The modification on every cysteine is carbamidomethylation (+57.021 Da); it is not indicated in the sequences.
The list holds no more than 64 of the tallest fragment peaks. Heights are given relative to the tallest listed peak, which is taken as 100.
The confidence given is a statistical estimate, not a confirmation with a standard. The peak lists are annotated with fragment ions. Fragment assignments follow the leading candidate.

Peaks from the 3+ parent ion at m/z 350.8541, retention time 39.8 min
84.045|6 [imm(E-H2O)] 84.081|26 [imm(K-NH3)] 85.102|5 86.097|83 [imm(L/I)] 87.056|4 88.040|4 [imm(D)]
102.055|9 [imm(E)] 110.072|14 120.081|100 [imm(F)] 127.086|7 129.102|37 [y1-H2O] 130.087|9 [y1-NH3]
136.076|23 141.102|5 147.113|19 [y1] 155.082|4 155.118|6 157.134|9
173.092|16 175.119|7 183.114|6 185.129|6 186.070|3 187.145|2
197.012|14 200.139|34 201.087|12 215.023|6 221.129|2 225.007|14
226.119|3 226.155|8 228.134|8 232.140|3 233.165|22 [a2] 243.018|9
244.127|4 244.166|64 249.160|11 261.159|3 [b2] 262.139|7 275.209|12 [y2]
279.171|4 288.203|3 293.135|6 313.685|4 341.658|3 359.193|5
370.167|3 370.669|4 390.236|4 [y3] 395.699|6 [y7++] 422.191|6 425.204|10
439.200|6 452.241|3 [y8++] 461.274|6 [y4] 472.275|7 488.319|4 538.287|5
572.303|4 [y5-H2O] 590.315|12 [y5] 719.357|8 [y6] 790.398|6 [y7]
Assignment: FLAEEADKK
Estimated confidence: 99%
Chemical formula: C47H75N11O16
Error: +1.1 ppm
Matched intensity: 50%
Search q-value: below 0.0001
Residues whose order the peaks leave open: none

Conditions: The specimen is from Drosophila melanogaster. Sample details: material: whole larvae lysate; extract: anti-Myc immunoprecipitation. enzyme=trypsin. Measured on Q Exactive.